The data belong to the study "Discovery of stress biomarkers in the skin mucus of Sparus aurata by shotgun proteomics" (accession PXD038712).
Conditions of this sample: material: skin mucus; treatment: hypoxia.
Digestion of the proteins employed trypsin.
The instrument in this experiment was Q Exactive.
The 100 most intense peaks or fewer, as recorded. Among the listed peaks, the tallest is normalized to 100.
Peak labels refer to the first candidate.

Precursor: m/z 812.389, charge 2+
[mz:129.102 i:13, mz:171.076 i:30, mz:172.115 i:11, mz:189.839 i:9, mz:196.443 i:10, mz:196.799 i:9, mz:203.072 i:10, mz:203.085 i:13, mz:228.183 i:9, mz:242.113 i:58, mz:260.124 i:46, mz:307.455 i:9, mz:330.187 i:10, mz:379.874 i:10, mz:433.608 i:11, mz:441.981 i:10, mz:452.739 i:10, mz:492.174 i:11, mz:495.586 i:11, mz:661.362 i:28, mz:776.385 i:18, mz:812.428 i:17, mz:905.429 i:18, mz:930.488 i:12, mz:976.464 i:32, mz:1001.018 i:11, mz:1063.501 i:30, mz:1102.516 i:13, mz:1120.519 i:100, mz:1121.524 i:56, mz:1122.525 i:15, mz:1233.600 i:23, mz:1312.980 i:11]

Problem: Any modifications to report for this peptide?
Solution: None.

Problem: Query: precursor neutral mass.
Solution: Multiplying (m/z − 1.00728) by 2 gives a neutral mass of 1622.763 Da.

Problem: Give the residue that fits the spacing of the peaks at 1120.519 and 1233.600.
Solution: The match is leucine or isoleucine (L/I): gap 113.081, residue mass 113.084.

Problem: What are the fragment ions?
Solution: y11 (1120.519), b3-H2O (242.113), y11 isotope (1121.524), b3 (260.124), y9 (976.464), y10 (1063.501), b2-H2O (171.076), y6 (661.362), y12 (1233.600), y7 (776.385), y8 (905.429), y11 2nd isotope (1122.525), internal-AM (203.085), y11-H2O (1102.516)

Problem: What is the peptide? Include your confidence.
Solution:
#1 STAMLGSAEDNTALSR: near certain, 99%